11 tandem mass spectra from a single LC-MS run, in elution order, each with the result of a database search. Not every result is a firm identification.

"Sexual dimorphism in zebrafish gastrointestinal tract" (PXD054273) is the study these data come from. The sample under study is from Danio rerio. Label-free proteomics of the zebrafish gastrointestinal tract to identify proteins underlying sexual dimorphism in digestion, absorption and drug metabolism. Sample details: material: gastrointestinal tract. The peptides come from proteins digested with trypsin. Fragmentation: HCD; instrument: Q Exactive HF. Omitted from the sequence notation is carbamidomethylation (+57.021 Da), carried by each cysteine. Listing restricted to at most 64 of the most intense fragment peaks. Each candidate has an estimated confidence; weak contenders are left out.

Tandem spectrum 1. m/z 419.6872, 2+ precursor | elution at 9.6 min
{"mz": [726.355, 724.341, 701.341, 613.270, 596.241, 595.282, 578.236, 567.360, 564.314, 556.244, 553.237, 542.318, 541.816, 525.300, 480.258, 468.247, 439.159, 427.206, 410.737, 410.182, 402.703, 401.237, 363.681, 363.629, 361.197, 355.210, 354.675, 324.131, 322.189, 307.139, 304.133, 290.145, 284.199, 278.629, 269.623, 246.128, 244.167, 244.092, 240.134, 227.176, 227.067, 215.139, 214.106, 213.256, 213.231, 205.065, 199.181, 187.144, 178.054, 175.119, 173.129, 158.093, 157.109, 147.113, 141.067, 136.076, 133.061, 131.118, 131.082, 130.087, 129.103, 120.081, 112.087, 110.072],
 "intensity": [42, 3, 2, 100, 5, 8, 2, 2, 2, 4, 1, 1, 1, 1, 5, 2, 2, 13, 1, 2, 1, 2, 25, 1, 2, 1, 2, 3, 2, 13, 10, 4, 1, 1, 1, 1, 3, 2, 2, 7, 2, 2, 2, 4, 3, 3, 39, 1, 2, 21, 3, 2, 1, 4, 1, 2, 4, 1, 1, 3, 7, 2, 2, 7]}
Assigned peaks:
imm(R-17): 112.087
imm(F): 120.081
y1-18: 157.109
y1-17: 158.093
y1: 175.119
b2-17: 227.067
b2: 244.092
y2: 322.189
y4: 480.258
y5: 595.282
Candidates, best first: {"DQDGTFR": "likely"}

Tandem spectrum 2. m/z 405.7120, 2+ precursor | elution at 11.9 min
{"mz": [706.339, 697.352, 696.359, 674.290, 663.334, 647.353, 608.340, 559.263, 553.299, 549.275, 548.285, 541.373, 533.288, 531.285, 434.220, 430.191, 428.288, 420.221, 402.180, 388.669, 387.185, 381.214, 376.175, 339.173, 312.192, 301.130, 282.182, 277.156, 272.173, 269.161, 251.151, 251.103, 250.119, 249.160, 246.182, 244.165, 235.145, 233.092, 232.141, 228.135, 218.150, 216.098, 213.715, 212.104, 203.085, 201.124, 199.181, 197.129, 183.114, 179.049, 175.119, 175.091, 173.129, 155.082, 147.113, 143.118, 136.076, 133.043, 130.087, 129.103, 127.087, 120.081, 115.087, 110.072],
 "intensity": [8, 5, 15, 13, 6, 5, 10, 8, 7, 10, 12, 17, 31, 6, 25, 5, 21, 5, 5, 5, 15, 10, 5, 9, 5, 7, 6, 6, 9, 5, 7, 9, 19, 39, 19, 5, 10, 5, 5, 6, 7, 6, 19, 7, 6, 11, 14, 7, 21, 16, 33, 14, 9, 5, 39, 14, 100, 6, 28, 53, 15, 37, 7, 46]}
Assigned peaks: nothing assigned
Candidates, best first: none found

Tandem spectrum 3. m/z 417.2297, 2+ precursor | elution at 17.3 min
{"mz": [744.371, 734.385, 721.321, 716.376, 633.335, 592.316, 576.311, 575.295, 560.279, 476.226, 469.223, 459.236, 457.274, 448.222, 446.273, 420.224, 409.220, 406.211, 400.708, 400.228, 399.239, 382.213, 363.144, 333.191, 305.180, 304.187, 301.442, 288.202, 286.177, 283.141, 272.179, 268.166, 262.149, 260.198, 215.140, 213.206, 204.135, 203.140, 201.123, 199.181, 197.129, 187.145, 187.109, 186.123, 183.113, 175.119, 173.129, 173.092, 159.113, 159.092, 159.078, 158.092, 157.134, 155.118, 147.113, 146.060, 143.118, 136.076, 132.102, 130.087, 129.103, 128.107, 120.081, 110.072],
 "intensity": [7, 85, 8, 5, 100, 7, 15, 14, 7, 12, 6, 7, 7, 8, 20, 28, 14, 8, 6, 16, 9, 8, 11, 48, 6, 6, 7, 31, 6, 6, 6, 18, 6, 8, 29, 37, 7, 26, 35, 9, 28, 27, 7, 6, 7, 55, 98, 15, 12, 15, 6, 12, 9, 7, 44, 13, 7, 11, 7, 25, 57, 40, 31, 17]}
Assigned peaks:
y1-18: 129.103
y1-17: 130.087
y1: 147.113
imm(W): 159.092
VS-28 internal: 159.113
a2: 173.129
b2-18: 183.113
VS internal: 187.109
b2: 201.123
y2: 333.191
y3: 420.224
y5: 576.311
y6: 633.335
y7-18: 716.376
y7: 734.385
Candidates, best first: {"VTGGVSWK": "very likely"}
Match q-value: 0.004

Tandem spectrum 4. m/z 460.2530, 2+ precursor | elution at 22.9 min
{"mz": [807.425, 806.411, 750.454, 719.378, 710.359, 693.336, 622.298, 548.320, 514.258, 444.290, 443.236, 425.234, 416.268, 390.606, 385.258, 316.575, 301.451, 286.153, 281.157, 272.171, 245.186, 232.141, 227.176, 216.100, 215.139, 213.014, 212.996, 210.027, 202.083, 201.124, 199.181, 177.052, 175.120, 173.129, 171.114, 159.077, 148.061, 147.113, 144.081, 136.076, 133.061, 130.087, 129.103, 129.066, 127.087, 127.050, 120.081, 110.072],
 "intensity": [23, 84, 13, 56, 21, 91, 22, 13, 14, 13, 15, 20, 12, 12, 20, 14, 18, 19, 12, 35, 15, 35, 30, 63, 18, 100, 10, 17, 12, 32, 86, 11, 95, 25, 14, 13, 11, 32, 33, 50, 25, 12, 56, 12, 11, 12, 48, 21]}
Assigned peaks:
imm(Y): 136.076
a2: 173.129
y1: 175.120
b2: 201.124
y2: 272.171
y3: 385.258
y4: 548.320
y6: 719.378
y7: 806.411
Candidates, best first: {"LSGNYIPR": "very likely"}
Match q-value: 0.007

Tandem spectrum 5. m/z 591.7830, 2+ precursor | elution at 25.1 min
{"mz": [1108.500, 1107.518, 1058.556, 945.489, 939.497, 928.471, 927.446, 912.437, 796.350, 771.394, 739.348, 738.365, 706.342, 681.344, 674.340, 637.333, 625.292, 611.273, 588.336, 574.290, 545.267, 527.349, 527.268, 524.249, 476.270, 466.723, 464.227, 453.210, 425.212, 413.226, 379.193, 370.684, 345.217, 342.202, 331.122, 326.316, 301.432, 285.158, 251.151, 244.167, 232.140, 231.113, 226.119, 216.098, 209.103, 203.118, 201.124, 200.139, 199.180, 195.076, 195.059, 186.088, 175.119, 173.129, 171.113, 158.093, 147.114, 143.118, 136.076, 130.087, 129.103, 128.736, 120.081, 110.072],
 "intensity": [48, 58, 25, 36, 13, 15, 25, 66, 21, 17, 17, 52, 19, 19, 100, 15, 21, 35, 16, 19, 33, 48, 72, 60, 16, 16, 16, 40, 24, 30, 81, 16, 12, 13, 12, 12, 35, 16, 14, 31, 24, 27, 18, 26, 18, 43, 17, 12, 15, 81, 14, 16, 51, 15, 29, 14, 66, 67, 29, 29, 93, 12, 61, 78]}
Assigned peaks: nothing assigned
Candidates, best first: unidentified

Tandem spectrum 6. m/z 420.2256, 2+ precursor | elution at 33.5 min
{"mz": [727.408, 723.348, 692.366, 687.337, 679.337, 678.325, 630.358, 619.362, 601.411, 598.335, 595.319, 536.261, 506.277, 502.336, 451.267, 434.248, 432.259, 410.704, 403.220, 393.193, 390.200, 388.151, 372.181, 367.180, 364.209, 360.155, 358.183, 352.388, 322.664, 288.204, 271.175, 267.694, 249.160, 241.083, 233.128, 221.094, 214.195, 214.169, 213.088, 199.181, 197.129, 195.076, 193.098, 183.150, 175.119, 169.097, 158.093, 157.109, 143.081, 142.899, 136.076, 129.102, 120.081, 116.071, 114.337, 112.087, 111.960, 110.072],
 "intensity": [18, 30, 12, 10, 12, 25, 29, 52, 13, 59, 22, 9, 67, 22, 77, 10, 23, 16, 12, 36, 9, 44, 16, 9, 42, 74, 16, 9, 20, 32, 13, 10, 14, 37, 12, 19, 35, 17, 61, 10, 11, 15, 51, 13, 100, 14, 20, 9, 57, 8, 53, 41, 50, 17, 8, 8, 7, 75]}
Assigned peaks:
imm(R-17): 112.087
imm(Y): 136.076
y1-18: 157.109
y1-17: 158.093
y1: 175.119
a2: 193.098
b2: 221.094
y3: 393.193
y4: 506.277
y5: 619.362
Candidates, best first: {"GYILMSR": "likely"}

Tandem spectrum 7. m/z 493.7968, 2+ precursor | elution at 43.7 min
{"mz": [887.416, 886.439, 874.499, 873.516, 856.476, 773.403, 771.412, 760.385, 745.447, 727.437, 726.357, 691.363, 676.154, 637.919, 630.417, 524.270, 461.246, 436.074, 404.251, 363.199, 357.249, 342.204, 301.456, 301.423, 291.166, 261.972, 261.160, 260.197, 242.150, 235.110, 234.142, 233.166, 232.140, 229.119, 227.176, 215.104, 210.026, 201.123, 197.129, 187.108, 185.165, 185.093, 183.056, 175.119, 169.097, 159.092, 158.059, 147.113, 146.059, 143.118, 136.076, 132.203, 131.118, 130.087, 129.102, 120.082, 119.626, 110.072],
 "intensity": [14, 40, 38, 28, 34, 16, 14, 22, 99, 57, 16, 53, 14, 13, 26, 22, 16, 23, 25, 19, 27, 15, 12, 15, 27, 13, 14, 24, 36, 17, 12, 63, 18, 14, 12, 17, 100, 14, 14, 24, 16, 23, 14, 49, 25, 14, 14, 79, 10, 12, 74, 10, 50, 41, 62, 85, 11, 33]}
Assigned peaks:
y1-18: 129.102
y1-17: 130.087
y1: 147.113
y2: 234.142
b2: 242.150
y3: 291.166
DLL internal: 342.204
y4: 404.251
y6: 630.417
y7-18: 727.437
y7: 745.447
y8-17: 856.476
y8: 873.516
Candidates, best first: {"LQDLLLGSK": "near certain"}
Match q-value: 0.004

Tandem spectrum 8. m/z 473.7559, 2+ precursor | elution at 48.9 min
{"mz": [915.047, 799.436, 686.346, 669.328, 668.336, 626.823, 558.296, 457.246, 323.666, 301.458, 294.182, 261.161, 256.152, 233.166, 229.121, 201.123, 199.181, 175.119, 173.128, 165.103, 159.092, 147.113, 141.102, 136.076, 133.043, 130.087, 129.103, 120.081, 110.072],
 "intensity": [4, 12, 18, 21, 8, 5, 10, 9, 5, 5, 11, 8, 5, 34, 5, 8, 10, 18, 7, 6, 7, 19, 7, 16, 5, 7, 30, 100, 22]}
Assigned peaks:
imm(F): 120.081
y1-18: 129.103
y1-17: 130.087
imm(Y): 136.076
y1: 147.113
a2: 233.166
b2: 261.161
y2: 294.182
y3: 457.246
y4: 558.296
y5-18: 668.336
y5-17: 669.328
y5: 686.346
y6: 799.436
Candidates, best first: {"FLQTYFK": "near certain"}
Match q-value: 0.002

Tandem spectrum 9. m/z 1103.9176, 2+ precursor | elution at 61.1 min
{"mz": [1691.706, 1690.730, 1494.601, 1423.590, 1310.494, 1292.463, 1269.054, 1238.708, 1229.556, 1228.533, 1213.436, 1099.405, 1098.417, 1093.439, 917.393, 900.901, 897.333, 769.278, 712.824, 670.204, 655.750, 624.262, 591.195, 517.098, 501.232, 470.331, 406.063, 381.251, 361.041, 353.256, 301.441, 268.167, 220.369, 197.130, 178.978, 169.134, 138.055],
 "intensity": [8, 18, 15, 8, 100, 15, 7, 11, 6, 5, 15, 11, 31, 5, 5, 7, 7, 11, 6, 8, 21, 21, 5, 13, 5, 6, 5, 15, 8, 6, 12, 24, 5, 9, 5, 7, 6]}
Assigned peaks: nothing assigned
Candidates, best first: none found

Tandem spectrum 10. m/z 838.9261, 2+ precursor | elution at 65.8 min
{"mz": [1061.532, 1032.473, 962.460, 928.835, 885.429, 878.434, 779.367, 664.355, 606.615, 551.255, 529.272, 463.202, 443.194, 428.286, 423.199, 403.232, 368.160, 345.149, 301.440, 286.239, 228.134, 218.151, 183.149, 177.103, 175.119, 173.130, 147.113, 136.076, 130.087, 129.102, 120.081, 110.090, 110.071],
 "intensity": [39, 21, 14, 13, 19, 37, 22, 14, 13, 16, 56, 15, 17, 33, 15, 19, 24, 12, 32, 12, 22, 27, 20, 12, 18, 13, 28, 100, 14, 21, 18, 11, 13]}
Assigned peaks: nothing assigned
Candidates, best first: none found

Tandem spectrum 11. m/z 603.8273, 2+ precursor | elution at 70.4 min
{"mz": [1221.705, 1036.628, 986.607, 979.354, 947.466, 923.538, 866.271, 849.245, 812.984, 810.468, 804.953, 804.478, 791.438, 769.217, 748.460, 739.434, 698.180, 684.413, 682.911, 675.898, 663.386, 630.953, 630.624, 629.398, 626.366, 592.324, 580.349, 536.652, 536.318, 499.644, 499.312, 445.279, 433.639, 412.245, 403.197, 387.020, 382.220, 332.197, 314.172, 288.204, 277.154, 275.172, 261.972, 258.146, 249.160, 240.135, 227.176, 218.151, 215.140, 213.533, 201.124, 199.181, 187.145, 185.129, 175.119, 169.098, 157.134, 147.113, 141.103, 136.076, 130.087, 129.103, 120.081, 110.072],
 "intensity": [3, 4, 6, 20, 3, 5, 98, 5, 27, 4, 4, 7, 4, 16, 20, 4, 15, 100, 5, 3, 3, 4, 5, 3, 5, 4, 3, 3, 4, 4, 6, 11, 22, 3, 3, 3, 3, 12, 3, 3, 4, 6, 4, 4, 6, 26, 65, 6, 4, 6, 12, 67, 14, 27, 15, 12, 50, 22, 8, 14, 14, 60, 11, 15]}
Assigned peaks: nothing assigned
Candidates, best first: unassigned